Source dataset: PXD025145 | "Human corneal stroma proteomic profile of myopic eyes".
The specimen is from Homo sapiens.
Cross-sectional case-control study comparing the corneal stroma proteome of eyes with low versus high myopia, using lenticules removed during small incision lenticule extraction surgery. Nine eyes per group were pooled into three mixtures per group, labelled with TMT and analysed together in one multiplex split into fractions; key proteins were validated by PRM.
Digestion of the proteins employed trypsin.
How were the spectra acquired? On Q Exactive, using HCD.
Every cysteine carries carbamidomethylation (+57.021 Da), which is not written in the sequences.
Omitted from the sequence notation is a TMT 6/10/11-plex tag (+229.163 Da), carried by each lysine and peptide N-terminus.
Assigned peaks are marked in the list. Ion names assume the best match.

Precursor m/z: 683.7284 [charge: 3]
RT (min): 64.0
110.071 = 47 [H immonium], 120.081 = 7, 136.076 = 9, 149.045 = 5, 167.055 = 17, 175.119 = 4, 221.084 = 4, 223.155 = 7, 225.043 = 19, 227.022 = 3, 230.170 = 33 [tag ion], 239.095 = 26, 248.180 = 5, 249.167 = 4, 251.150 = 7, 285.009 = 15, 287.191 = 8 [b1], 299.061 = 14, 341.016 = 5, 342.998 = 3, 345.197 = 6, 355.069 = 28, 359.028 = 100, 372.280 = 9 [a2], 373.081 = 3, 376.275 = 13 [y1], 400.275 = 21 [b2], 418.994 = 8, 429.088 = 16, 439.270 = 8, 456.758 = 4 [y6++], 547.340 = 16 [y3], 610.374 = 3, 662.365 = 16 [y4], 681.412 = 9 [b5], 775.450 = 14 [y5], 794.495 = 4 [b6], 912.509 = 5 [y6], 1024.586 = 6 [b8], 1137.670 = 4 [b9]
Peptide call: GLPPSLTELHLDGNK - 0.99
PTMs: only the fixed ones | Monoisotopic mass: 2048.1672 Da | Error: -1.9 ppm | Explained intensity: 39% | Backbone bonds with an ion: 10 of 14 | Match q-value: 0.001 | Protein: Decorin (DCN, P07585)